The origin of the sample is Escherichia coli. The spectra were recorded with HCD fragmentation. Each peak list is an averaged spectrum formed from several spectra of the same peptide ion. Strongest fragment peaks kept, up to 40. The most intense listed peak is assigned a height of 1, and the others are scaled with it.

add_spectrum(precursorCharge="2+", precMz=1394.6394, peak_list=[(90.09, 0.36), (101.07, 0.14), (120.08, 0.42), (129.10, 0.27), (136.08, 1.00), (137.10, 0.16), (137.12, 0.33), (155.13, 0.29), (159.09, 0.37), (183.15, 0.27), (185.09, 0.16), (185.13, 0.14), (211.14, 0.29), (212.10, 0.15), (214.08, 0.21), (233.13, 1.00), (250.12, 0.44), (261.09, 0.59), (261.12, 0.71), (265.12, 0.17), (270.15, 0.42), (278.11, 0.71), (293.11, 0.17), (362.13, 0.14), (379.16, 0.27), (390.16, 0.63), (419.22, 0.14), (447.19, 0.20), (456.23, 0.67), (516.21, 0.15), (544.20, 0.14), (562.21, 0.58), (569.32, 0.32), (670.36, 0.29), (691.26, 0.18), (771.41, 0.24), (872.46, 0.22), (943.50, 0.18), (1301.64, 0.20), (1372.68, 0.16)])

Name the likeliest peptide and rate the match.
NYTPYEGDESFLAGATEATTTLWDK[Label:13C(6)15N(2)] (secure, 99%)

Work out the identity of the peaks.
120.08  immonium F
136.08  immonium Y
137.12  y1-H2O
155.13  y1
159.09  immonium W
185.13  LA internal
233.13  PY-CO internal
250.12  a2
261.09  b2-NH3
261.12  PY internal
265.12  YT internal
270.15  y2
278.11  b2
293.11  YE internal
362.13  b3-NH3
379.16  b3
390.16  PYE internal
419.22  SFLA internal
447.19  PYEG internal
456.23  y3
562.21  PYEGD internal
569.32  y4
670.36  y5
691.26  PYEGDE internal
771.41  y6
872.46  y7
943.50  y8
1301.64  y12
1372.68  y13

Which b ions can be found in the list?
b2 and b3.

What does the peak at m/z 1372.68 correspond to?
m/z 1372.68 represents y13, namely the last 13 residues (AGATEATTTLWDK), charge 1+.